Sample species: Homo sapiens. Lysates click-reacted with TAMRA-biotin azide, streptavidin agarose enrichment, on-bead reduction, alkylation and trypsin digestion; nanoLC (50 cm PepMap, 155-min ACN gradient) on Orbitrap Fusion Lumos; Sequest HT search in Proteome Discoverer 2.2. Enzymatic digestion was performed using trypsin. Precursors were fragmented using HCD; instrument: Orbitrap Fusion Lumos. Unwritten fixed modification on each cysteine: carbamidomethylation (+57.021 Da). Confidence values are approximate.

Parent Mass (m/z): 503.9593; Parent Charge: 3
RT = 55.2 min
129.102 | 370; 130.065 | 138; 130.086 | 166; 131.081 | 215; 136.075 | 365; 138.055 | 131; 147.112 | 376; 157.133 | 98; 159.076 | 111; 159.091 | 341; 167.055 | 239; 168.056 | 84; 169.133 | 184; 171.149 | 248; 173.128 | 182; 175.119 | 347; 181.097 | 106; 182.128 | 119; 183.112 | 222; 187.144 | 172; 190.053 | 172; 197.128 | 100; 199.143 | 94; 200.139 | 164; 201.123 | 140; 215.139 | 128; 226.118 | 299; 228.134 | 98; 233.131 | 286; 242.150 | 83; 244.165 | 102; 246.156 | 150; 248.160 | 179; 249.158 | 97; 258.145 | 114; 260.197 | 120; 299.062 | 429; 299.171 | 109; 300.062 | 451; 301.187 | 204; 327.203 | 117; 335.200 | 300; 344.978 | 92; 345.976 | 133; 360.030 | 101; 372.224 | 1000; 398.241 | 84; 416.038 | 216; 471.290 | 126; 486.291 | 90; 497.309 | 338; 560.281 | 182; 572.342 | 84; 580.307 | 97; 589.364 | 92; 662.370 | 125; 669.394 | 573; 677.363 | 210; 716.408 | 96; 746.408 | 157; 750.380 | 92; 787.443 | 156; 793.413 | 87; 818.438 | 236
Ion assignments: [(372.224, "y3"), (669.394, "y6"), (147.112, "y1"), (129.102, "y1-H2O"), (335.200, "y6^2+"), (171.149, "a2"), (130.086, "y1-NH3"), (471.290, "y4"), (327.203, "b3"), (258.145, "y2-NH3"), (299.171, "int(VQA)"), (199.143, "b2"), (398.241, "b4"), (572.342, "y5")]
Peptide call: VVQAASATLPTVPQK
Match probability: 0.99
Alternatives: none close
Modified residues: none; Calculated mass: 1508.8562 Da; Share of listed intensity explained: 30%; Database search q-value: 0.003; Protein's organism: Homo sapiens; Observed mass: 1508.856 Da